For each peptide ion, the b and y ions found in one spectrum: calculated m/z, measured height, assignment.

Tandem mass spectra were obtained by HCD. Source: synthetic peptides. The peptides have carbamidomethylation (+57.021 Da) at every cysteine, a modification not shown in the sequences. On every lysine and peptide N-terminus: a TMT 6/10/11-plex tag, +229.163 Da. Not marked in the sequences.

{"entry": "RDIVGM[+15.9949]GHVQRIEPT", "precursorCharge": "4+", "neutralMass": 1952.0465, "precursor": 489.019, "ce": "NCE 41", "peakList": [[120.0655,88,"y1"],[193.6393,110,"b1^2"],[217.1183,999,"y2"],[251.1528,790,"b2^2"],[307.6948,110,"b3^2"],[357.2290,88,"b4^2"],[371.2008,77,"b8^3"],[385.7397,373,"b5^2"],[404.2237,22,"b9^3"],[446.9099,44,"b10^3"],[459.2574,187,"b6^2"],[487.7682,165,"b7^2"],[490.2696,44,"y8^2"],[498.9435,143,"b11^3"],[501.2982,143,"b2"],[518.7803,11,"y9^2"],[536.6382,33,"b12^3"],[556.2976,132,"b8^2"],[579.6524,44,"b13^3"],[605.8318,33,"b9^2"],[614.3823,22,"b3"],[615.3461,66,"y5"],[669.8611,22,"b10^2"],[713.4507,22,"b4"],[743.4046,263,"y6"],[770.4722,44,"b5"],[842.4730,230,"y7"],[974.5291,11,"b7"],[979.5320,11,"y8"]]}

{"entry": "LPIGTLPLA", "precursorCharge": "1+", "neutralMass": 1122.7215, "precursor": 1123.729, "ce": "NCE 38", "peakList": [[203.1390,20,"y2"],[300.1918,170,"y3"],[343.2543,999,"b1"],[413.2758,30,"y4"],[440.3070,150,"b2"],[553.3911,120,"b3"],[610.4125,190,"b4"],[711.4603,350,"b5"],[781.4818,20,"y8"],[824.5443,100,"b6"]]}

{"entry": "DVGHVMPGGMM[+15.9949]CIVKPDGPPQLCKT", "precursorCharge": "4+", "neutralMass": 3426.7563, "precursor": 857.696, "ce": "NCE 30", "peakList": [[319.1807,60,"y3^2"],[319.6766,999,"b4^2"],[345.1971,90,"b1"],[369.2108,829,"b5^2"],[434.7310,290,"b6^2"],[444.2656,40,"b2"],[477.3234,50,"y2"],[488.2784,40,"y6^2"],[501.2870,170,"b3"],[511.7682,50,"b8^2"],[536.8047,170,"y7^2"],[540.2789,130,"b9^2"],[565.3155,20,"y8^2"],[605.7991,80,"b10^2"],[637.3541,190,"y3"],[638.3459,679,"b4"],[671.3553,80,"y10^2"],[679.3168,70,"b11^2"],[696.3607,160,"b15^3"],[737.4144,609,"b5"],[750.4381,130,"y4"],[759.3322,90,"b12^2"],[767.0539,70,"b17^3"],[815.8742,70,"b13^2"],[849.9843,260,"y11^2"],[854.1102,579,"y19^3"],[865.4084,40,"b14^2"],[868.4548,929,"b6"],[878.4967,40,"y5"],[897.7903,60,"y20^3"],[899.5185,290,"y12^2"],[956.0605,100,"y13^2"],[975.5494,200,"y6"],[1036.0758,170,"y14^2"],[1072.6022,80,"y7"],[1092.5637,40,"b16^2"],[1109.5935,70,"y15^2"],[1129.6237,400,"y8"],[1203.6245,40,"y17^2"],[1210.5911,40,"b10"],[1232.1353,50,"y18^2"],[1280.6616,160,"y19^2"],[1341.7034,310,"y10"],[1346.1819,30,"y20^2"]]}

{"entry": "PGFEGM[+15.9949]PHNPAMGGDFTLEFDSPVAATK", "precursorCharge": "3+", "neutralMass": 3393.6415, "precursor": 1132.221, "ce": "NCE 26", "peakList": [[376.2757,490,"y1"],[477.3234,350,"y2"],[548.3605,300,"y3"],[549.7656,180,"b8^2"],[606.7871,999,"b9^2"],[619.3976,310,"y4"],[690.8320,370,"b11^2"],[756.3523,400,"b12^2"],[813.3737,160,"b14^2"],[815.5188,929,"y6"],[864.4123,210,"b6"],[870.8872,609,"b15^2"],[902.5508,919,"y7"],[944.4214,260,"b16^2"],[994.9453,410,"b17^2"],[1017.5778,629,"y8"],[1051.4873,430,"b18^2"],[1092.0482,619,"y19^2"],[1098.5239,210,"b8"],[1116.0085,450,"b19^2"],[1149.0697,200,"y20^2"],[1164.6462,619,"y9"],[1189.5428,230,"b20^2"],[1212.5669,380,"b9"],[1247.0563,719,"b21^2"],[1266.1255,130,"y22^2"],[1290.5723,490,"b22^2"],[1293.6888,490,"y10"],[1406.7728,180,"y11"]]}

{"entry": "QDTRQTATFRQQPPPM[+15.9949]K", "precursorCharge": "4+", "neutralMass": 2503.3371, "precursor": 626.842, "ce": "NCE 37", "peakList": [[310.6856,12,"y3^2"],[358.2288,58,"b1"],[359.2120,35,"y4^2"],[365.7059,58,"b4^2"],[376.2757,58,"y1"],[407.7383,46,"y5^2"],[473.2557,999,"b2"],[478.9265,35,"b10^3"],[515.7776,23,"b7^2"],[521.6127,12,"b11^3"],[564.2990,70,"b12^3"],[566.3014,46,"b8^2"],[574.3034,23,"b3"],[596.6498,46,"b13^3"],[620.3639,70,"y3"],[629.0008,35,"b14^3"],[639.8356,35,"b9^2"],[644.3542,23,"y14^3"],[661.3517,12,"b15^3"],[678.0368,256,"y15^3"],[687.3817,12,"y9^2"],[710.3635,35,"b16^3"],[716.3792,12,"y16^3"],[717.4167,35,"y4"],[717.8862,35,"b10^2"],[781.9155,35,"b11^2"],[814.4694,23,"y5"],[823.9479,58,"y12^2"],[845.9448,35,"b12^2"],[887.9772,12,"y13^2"],[1065.0416,23,"b16^2"]]}

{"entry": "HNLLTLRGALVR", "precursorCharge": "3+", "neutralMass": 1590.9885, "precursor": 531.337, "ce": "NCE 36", "peakList": [[175.1190,999,"y1"],[184.1182,20,"b1^2"],[241.1397,250,"b2^2"],[274.1874,110,"y2"],[297.6817,340,"b3^2"],[336.2192,30,"y6^2"],[354.2237,110,"b4^2"],[367.2291,140,"b1"],[387.2714,30,"y3"],[392.7612,30,"y7^2"],[404.7476,90,"b5^2"],[443.2851,50,"y8^2"],[458.3085,50,"y4"],[481.2720,330,"b2"],[515.3300,360,"y5"],[539.3401,110,"b7^2"],[556.3691,90,"y10^2"],[567.8509,30,"b8^2"],[594.3561,290,"b3"],[603.3694,260,"b9^2"],[613.3906,230,"y11^2"],[659.9115,579,"b10^2"],[707.4402,100,"b4"],[709.4457,390,"b11^2"]]}

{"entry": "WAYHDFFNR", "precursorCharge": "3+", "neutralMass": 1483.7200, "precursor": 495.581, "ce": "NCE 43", "peakList": [[175.1190,320,"y1"],[289.1619,70,"y2"],[394.2081,40,"b4^2"],[416.2495,579,"b1"],[418.1959,50,"y6^2"],[436.2303,150,"y3"],[451.7216,150,"b5^2"],[487.2866,999,"b2"],[583.2987,470,"y4"],[650.3500,440,"b3"],[698.3256,280,"y5"],[835.3846,50,"y6"]]}

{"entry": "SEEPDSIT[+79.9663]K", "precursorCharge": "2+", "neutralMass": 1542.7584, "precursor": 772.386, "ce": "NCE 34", "peakList": [[317.2022,390,"b1"],[376.2757,999,"y1"],[446.2448,330,"b2"],[575.2874,769,"b3"],[757.4058,140,"y4"],[787.3671,629,"b5"],[874.3992,120,"b6"],[987.4832,90,"b7"]]}

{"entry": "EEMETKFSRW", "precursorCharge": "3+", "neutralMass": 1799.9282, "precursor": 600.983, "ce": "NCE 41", "peakList": [[205.0972,350,"y1"],[359.2128,737,"b1"],[488.2554,999,"b2"],[527.3058,250,"y6^2"],[595.2987,175,"y4"],[603.8257,812,"b6^2"],[619.2959,524,"b3"],[657.3473,275,"y8^2"],[677.3599,250,"b7^2"],[720.8759,412,"b8^2"],[721.8686,462,"y9^2"],[748.3385,512,"b4"],[849.3862,350,"b5"]]}

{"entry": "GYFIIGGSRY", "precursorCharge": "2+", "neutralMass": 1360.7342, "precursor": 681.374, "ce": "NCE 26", "peakList": [[287.1917,120,"b1"],[338.1823,100,"y2"],[450.2550,250,"b2"],[539.2573,370,"y5"],[590.8375,999,"b9^2"],[597.3234,310,"b3"],[652.3413,400,"y6"],[710.4075,819,"b4"],[765.4254,230,"y7"],[823.4915,989,"b5"],[880.5130,240,"b6"],[912.4938,350,"y8"],[937.5345,200,"b7"],[1024.5665,200,"b8"],[1075.5571,260,"y9"]]}

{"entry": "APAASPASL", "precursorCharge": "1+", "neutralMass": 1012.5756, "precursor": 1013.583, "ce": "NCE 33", "peakList": [[219.1339,50,"y2"],[290.1711,20,"y3"],[301.2073,999,"b1"],[387.2238,470,"y4"],[398.2601,100,"b2"],[469.2972,410,"b3"],[474.2558,120,"y5"],[540.3343,779,"b4"],[545.2930,10,"y6"],[627.3663,929,"b5"],[713.3828,360,"y8"],[724.4191,10,"b6"],[795.4562,110,"b7"],[882.4882,90,"b8"]]}